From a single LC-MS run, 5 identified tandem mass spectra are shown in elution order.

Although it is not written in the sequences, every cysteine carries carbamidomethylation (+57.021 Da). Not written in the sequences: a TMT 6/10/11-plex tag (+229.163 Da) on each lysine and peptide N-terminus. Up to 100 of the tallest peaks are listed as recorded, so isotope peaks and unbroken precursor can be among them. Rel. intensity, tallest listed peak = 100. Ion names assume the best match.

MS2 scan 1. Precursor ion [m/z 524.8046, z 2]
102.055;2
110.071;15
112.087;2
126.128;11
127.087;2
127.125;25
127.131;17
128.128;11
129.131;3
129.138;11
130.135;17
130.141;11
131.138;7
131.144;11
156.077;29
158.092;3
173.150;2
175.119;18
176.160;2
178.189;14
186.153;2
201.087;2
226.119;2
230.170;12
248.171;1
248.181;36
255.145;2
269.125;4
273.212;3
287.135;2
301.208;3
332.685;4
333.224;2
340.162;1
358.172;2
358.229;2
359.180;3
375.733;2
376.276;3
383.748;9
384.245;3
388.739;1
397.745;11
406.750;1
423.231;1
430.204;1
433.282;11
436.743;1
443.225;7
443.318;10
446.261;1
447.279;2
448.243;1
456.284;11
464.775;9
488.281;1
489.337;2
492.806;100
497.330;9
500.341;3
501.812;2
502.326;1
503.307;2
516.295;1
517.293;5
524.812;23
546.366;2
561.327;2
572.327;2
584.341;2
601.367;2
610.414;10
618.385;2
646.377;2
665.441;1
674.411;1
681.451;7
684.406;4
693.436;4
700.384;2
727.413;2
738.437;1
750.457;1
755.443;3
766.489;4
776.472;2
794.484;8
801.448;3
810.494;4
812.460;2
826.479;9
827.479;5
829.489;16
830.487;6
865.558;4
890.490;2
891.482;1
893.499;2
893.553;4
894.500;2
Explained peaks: 175.12 y1 +R; 488.28 y4 +IAE; 601.37 y5 +I; 301.21 b1 +A; 448.24 b2 +M(ox); 561.33 b3 +I; 674.41 b4 +I; 158.09 y1-NH3; 287.14 y2-NH3; 358.17 y3-NH3; 584.34 y5-NH3; 684.41 y6-CH4SO; 384.25 b2-CH4SO; 497.33 b3-CH4SO; 610.41 b4-CH4SO; 681.45 b5-CH4SO; 810.49 b6-CH4SO; 273.21 a1; 492.81 precursor-CH4SO²⁺; 516.30 precursor-NH3²⁺; 102.06 imm(E); 112.09 imm(R-NH3); 230.17 intact tag; 126.13 tag reporter; 127.13 tag reporter; 127.13 tag reporter; 128.13 tag reporter; 129.13 tag reporter; 129.14 tag reporter; 130.14 tag reporter; 130.14 tag reporter; 131.14 tag reporter; 131.14 tag reporter
Match: AM(ox)IIAER, highly likely
Mods: oxidation on M2
Theoretical neutral mass: 1047.5950 Da
Residues whose order the peaks leave open: A5-E6

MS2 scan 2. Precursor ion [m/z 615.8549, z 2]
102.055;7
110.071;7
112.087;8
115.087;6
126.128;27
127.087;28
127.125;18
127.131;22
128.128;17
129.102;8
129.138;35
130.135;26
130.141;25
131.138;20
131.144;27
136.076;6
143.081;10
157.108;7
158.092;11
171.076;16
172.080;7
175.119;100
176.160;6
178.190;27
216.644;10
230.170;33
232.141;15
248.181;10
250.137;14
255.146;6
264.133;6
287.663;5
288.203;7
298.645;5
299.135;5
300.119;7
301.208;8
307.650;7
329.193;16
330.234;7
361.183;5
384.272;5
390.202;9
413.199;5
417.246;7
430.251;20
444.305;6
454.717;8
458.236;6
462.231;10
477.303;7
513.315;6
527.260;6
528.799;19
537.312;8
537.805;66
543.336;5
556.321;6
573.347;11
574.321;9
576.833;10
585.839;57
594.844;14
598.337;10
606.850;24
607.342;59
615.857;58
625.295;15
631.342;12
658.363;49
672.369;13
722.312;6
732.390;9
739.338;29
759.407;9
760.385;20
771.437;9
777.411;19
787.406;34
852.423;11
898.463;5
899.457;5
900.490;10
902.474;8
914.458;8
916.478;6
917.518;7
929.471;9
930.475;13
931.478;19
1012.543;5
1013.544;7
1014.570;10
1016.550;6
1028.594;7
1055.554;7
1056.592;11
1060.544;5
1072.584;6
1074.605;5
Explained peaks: 175.12 y1 +R; 444.31 y3 +LR; 573.35 y4 +E; 301.21 b1 +A; 430.25 b2 +E; 543.34 b3 +L; 658.36 b4 +D; 787.41 b5 +E; 900.49 b6 +L; 1056.59 b7 +R; 528.80 b7²⁺; 157.11 y1-H2O; 158.09 y1-NH3; 556.32 y4-NH3; 759.41 a5; 1028.59 a7; 606.85 precursor-H2O²⁺; 607.34 precursor-NH3²⁺; 615.86 precursor²⁺; 102.06 imm(E); 112.09 imm(R-NH3); 230.17 intact tag; 126.13 tag reporter; 127.13 tag reporter; 127.13 tag reporter; 128.13 tag reporter; 129.14 tag reporter; 130.14 tag reporter; 130.14 tag reporter; 131.14 tag reporter; 131.14 tag reporter
Match: AELDELRR, almost certain
Mods: only the fixed ones
Theoretical neutral mass: 1229.6931 Da
Residues whose order the peaks leave open: none

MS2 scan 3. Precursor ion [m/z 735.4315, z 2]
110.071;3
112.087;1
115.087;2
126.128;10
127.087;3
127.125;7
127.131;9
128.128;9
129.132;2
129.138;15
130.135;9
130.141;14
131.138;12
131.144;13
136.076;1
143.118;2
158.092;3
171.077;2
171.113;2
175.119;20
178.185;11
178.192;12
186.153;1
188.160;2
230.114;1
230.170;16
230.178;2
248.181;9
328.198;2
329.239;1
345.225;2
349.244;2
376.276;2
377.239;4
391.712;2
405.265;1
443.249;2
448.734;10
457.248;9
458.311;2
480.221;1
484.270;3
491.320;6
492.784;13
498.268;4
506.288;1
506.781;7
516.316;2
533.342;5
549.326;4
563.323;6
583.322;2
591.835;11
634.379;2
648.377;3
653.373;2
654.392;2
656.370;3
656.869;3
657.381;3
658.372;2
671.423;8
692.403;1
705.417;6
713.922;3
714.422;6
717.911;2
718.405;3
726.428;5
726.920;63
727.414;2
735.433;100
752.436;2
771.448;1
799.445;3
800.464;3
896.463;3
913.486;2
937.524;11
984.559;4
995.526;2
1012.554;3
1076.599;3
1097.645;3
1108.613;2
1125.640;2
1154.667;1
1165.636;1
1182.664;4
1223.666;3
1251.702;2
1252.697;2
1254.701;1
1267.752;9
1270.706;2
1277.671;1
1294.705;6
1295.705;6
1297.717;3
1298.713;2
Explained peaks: 175.12 y1 +R; 345.23 y3 +GI; 458.31 y4 +I; 671.42 y6 +NV; 800.46 y7 +E; 937.52 y8 +H; 377.24 b1 +F; 533.34 b2 +R; 799.45 b4 +HE; 913.49 b5 +N; 457.25 b5²⁺; 1012.55 b6 +V; 506.78 b6²⁺; 1125.64 b7 +I; 563.32 b7²⁺; 1182.66 b8 +G; 591.84 b8²⁺; 648.38 b9²⁺ +I; 158.09 y1-NH3; 328.20 y3-NH3; 654.39 y6-NH3; 1076.60 y9-NH3; 516.32 b2-NH3; 653.37 b3-NH3; 896.46 b5-NH3; 448.73 b5-NH3²⁺; 995.53 b6-NH3; 498.27 b6-NH3²⁺; 1108.61 b7-NH3; 1165.64 b8-NH3; 583.32 b8-NH3²⁺; 349.24 a1; 771.45 a4; 984.56 a6; 1097.65 a7; 1154.67 a8; 726.43 precursor-H2O²⁺; 726.92 precursor-NH3²⁺; 735.43 precursor²⁺; 143.12 internal IG-CO; 171.11 internal IG; 480.22 internal HENV; 110.07 imm(H); 112.09 imm(R-NH3); 230.17 intact tag; 126.13 tag reporter; 127.13 tag reporter; 127.13 tag reporter; 128.13 tag reporter; 129.13 tag reporter; 129.14 tag reporter; 130.14 tag reporter; 130.14 tag reporter; 131.14 tag reporter; 131.14 tag reporter
Match: FRHENVIGIR, almost certain
Mods: only the fixed ones
Theoretical neutral mass: 1468.8466 Da
Residues whose order the peaks leave open: none

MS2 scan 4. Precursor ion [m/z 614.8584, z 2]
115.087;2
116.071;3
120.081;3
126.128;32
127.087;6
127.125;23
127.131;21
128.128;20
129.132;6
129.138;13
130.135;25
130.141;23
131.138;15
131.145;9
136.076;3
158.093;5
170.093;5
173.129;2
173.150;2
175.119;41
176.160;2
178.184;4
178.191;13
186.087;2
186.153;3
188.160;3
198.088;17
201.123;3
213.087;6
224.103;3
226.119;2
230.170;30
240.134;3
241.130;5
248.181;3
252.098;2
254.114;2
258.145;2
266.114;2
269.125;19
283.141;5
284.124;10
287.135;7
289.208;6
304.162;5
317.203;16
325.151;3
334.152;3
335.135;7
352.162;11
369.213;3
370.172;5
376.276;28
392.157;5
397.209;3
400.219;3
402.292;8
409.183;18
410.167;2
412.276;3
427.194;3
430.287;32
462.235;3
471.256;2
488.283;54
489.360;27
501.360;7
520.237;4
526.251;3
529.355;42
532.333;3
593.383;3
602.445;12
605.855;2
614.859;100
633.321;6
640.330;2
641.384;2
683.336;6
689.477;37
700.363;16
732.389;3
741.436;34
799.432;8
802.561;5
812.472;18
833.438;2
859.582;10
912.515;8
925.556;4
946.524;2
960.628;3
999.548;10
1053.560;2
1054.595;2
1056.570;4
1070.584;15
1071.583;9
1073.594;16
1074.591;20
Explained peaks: 175.12 y1 +R; 304.16 y2 +E; 488.28 y4 +AL; 700.36 y6 +PD; 799.43 y7 +V; 400.22 y7²⁺; 912.52 y8 +L; 317.20 b1 +S; 430.29 b2 +L; 529.36 b3 +V; 741.44 b5 +PD; 812.47 b6 +A; 925.56 b7 +L; 1054.60 b8 +E; 158.09 y1-NH3; 287.14 y2-NH3; 471.26 y4-NH3; 683.34 y6-NH3; 412.28 b2-H2O; 289.21 a1; 402.29 a2; 501.36 a3; 605.86 precursor-H2O²⁺; 614.86 precursor²⁺; 213.09 internal PD; 284.12 internal PDA; 397.21 internal PDAL; 526.25 internal PDALE; 230.17 intact tag; 126.13 tag reporter; 127.13 tag reporter; 127.13 tag reporter; 128.13 tag reporter; 129.13 tag reporter; 129.14 tag reporter; 130.14 tag reporter; 130.14 tag reporter; 131.14 tag reporter; 131.15 tag reporter
Match: SLVPDALER, almost certain
Mods: only the fixed ones
Theoretical neutral mass: 1227.7026 Da
Residues whose order the peaks leave open: P4-D5

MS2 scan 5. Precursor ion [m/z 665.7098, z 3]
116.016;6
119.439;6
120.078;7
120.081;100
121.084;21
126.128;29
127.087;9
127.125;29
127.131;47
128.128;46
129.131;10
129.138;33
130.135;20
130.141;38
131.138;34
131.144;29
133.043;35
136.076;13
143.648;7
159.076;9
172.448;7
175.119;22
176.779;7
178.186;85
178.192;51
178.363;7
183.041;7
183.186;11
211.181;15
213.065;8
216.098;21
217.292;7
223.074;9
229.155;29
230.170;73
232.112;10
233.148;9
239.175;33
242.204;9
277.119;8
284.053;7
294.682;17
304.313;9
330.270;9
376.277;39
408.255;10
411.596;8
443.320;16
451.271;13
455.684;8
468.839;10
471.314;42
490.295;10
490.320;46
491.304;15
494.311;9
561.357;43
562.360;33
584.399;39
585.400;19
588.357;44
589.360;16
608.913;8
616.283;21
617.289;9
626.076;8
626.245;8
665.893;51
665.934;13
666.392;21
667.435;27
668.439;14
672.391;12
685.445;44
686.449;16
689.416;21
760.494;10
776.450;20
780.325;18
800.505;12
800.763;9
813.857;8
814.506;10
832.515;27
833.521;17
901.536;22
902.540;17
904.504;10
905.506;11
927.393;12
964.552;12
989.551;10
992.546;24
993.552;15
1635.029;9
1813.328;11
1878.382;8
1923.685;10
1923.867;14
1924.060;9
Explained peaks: 376.28 y1 +K; 490.32 y2 +N; 561.36 y3 +A; 689.42 y4 +Q; 776.45 y5 +S; 904.50 y7 +GA; 471.31 b3 +AGI; 584.40 b4 +L; 685.45 b5 +T; 832.52 b6 +F; 992.55 b7 +C; 672.39 y4-NH3; 667.44 b5-H2O; 814.51 b6-H2O; 443.32 a3; 964.55 a7; 216.10 internal GAS; 120.08 imm(F); 133.04 imm(C(cam)); 230.17 intact tag; 126.13 tag reporter; 127.13 tag reporter; 127.13 tag reporter; 128.13 tag reporter; 129.13 tag reporter; 129.14 tag reporter; 130.14 tag reporter; 130.14 tag reporter; 131.14 tag reporter; 131.14 tag reporter; 121.08 imm(F) isotope; 562.36 y3 isotope; 585.40 b4 isotope; 668.44 b5-H2O isotope; 686.45 b5 isotope; 833.52 b6 isotope; 905.51 y7 isotope; 993.55 b7 isotope
Match: AGILTFCVGASQANK, almost certain
Mods: only the fixed ones
Theoretical neutral mass: 1994.1025 Da
Residues whose order the peaks leave open: A1-I3, G9-A10

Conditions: The sample under study is from Homo sapiens. The study examines how exposure to conventional glucose-based peritoneal dialysis fluid changes the proteome of peritoneal vascular endothelium. Omental arterioles were micro-dissected from biopsies of children on peritoneal dialysis and of age-matched controls with normal renal function, then compared by TMT multiplexed proteomics; a parallel in vitro endothelial cell model tested dialysis fluid with and without alanyl-glutamine. Digest: trypsin. Peptides were fragmented with HCD and the spectra were recorded on Q Exactive.